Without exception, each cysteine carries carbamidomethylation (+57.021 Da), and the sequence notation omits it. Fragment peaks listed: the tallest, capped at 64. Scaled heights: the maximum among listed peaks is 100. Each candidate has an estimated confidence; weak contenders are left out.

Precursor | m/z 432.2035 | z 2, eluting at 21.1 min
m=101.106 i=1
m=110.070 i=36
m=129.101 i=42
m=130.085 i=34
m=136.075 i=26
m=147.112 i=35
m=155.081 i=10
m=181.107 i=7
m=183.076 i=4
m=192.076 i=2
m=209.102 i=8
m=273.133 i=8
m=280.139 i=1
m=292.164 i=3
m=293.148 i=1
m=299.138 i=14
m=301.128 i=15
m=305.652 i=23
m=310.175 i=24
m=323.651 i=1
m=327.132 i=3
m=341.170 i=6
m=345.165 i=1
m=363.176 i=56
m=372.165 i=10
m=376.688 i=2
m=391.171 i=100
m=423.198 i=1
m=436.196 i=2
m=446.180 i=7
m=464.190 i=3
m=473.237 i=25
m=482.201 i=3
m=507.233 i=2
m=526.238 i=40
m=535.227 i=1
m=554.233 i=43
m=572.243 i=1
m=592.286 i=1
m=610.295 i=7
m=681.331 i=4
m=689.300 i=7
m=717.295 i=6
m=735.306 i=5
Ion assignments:
101.11: imm. K
110.07: imm. H
129.10: y1-H2O
130.09: y1-NH3
136.08: imm. Y
147.11: y1
155.08: a2
181.11: int. AH-CO
183.08: b2
209.10: int. AH
273.13: int. HY-CO
280.14: int. AAH
292.16: y2-H2O
293.15: y2-NH3
299.14: int. YY-CO
301.13: int. HY
305.65: y4 2+
310.18: y2
327.13: int. YY
341.17: y5 2+
363.18: a4
372.17: int. AHY
376.69: y6 2+
391.17: b4
423.20: prec-H2O 2+
464.19: int. HYY
473.24: y3
526.24: a5
535.23: int. AHYY
554.23: b5
592.29: y4-H2O
610.30: y4
681.33: y5
689.30: a6
717.30: b6
Match: (-17.03)-QAAHYYK
Confidence: 0.99
Mods: cyclisation to pyroglutamate on the N-terminus; Monoisotopic mass: 862.3974 Da; Precursor error: -5.7 ppm; Cleavages seen: 6 of 6; Protein: 4-hydroxyphenylpyruvate dioxygenase (Fjoh_0729, A5FM06); Protein positions: 40-46; Protein's organism: Flavobacterium johnsoniae; Order not fixed by the main ion series: none

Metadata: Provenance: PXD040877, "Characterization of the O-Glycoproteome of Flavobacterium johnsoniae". The sample under study is from Flavobacterium johnsoniae UW101. Sample details: strain: UW101; material: soluble fraction; extract: SDS-PAGE gel bands, trypsin digest. Protease used: trypsin. The instrument used was Orbitrap Fusion Lumos.